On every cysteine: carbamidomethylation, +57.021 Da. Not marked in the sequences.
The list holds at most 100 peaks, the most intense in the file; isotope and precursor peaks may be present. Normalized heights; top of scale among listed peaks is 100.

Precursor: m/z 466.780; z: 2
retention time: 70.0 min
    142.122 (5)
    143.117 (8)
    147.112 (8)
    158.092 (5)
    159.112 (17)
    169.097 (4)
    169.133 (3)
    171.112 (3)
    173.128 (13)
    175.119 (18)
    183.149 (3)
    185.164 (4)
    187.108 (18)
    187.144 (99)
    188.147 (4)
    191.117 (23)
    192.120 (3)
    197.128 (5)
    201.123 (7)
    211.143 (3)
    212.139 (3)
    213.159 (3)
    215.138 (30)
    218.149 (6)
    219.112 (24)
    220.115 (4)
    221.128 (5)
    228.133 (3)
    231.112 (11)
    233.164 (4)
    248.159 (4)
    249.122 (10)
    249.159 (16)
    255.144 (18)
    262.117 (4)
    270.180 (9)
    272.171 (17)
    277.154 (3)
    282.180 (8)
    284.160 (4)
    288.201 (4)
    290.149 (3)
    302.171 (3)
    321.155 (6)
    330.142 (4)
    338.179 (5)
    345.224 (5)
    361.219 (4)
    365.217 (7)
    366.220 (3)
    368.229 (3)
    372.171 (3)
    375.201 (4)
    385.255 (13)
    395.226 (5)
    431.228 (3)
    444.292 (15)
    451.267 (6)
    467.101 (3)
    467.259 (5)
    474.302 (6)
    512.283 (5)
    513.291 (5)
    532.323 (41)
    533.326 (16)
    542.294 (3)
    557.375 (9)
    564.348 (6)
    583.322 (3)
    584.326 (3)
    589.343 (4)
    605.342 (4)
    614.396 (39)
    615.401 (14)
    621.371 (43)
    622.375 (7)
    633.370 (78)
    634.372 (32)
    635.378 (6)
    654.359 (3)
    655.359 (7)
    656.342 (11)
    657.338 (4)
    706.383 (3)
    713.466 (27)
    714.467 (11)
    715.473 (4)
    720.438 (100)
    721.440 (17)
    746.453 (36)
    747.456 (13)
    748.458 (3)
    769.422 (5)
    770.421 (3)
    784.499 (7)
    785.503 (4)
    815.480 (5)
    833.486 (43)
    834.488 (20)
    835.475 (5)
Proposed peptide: VSITFLPR (99%)
Elemental formula: C44H73N11O11; Matched intensity: 36%; Protein: Centrosomal protein of 192 kDa (CEP192, Q8TEP8); Protein positions: 2350-2357; Neutral mass: 931.545 Da
Peak assignments: 158.092 y1-NH3, 159.112 a2, 169.097 b2-H2O, 175.119 y1, 187.108 b2, 255.144 y2-NH3, 272.171 y2, 282.180 b3-H2O, 284.160 internal SIT-H2O, 302.171 internal SIT, 365.217 y6-NH3(2+), 368.229 y3-NH3, 385.255 y3, 532.323 y4, 533.326 y4+i, 633.370 y5, 634.372 y5+i, 635.378 y5+2i, 746.453 y6, 747.456 y6+i, 748.458 y6+2i, 815.480 y7-H2O, 833.486 y7, 834.488 y7+i
Further peaks fit a co-eluting peptide: FAVGIVIGR, charge 2, m/z 466.29; its peaks: 219.112 b2, 345.224 y3, 375.201 b4, 444.292 y4, 557.375 y5, 614.396 y6, 713.466 y7, 784.499 y8

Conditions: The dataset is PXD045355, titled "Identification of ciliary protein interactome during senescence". Sample: Homo sapiens. Sample details: strain: RPTEC/TERT1; material: renal proximal tubular epithelial cells; genotype: APEX2 only; extract: streptavidin enrichment of biotinylated proteins. The digestion used trypsin. The instrument in this experiment was Q Exactive.